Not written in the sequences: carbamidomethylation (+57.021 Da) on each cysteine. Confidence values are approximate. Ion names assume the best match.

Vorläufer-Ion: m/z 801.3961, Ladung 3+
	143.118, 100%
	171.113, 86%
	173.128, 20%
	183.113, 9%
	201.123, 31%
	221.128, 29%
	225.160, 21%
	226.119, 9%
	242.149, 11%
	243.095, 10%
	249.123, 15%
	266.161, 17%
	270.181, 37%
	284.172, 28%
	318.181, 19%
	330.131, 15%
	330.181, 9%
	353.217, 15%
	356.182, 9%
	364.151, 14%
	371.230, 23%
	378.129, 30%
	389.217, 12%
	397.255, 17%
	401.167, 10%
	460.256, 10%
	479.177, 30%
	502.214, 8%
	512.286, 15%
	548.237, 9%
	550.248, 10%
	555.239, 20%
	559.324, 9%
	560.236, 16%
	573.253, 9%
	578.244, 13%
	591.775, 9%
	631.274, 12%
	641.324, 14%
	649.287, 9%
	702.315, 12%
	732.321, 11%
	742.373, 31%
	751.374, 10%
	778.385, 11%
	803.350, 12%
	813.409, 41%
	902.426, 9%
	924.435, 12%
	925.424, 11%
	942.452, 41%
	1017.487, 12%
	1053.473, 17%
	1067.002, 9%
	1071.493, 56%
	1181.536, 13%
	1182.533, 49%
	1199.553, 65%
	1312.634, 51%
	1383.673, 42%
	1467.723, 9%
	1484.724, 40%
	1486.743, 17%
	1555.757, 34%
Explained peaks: y_2 at 284.172; y_3 at 397.255; y_4 at 512.286; y_5 at 641.324; y_6 at 742.373; y_7 at 813.409; y_8 at 942.452; y_9 at 1071.493; y_10 at 1199.553; y_11 at 1312.634; y_12 at 1383.673; y_13 at 1484.724; y_14 at 1555.757; y_14++ at 778.385; y_19++ at 1067.002; b_2 at 171.113; b_3 at 270.181; b_4 at 371.230; y_2-H2O at 266.161; y_8-H2O at 924.435; y_8-NH3 at 925.424; y_10-H2O at 1181.536; y_10-NH3 at 1182.533; b_4-H2O at 353.217; a_2 at 143.118; VT-CO internal at 173.128; VT-H2O internal at 183.113; VT internal at 201.123; TF-CO internal at 221.128; IQ internal at 242.149; TF internal at 249.123; DDV internal at 330.131; TFD internal at 364.151; FDD internal at 378.129; DDVA internal at 401.167; TFDD internal at 479.177
Candidates, best first:
  GIVTFDDVATAIQEEATEDIHK (confident)
Elemental formula: C104H164N26O39; Theoretical neutral mass: 2401.1649 Da; Backbone bonds with an ion: 16 of 21; Observed mass: 2401.166 Da; Order taken from the database: G1-I2, F5-V8, H21-K22

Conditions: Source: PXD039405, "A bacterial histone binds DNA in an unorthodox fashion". Sample conditions: organism: Bdellovibrio bacteriovorus; material: cells; extract: whole cell extract; method: Q Exactive, HCD, 120 min gradient. enzyme=trypsin. How were the ions fragmented? By HCD.